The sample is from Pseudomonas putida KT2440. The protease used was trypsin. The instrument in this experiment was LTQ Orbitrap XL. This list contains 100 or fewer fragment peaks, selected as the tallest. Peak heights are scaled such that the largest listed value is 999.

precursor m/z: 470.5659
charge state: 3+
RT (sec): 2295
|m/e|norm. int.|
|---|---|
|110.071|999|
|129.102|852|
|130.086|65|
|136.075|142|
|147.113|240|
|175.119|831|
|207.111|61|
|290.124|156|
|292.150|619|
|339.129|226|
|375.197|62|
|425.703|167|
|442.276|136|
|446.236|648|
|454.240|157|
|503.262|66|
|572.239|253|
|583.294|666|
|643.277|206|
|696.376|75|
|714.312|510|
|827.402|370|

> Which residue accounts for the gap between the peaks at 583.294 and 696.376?
Gap of 113.082 observed, consistent with residue mass 113.084 for leucine or isoleucine (L/I).

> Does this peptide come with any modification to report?
No modifications to list.

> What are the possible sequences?
RGDDQAALHAAER
How sure: almost certain, 99%

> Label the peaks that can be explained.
[(110.071, "imm(H)"), (175.119, "y1"), (292.150, "y5++"), (375.197, "y3"), (446.236, "y4"), (572.239, "b5"), (583.294, "y5"), (643.277, "b6"), (696.376, "y6"), (714.312, "b7"), (827.402, "b8")]

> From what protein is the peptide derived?
Inner membrane protein AmpE (PP_0790, Q88PQ8), residues 104 to 116.

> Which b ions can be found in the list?
b5, b6, b7 and b8.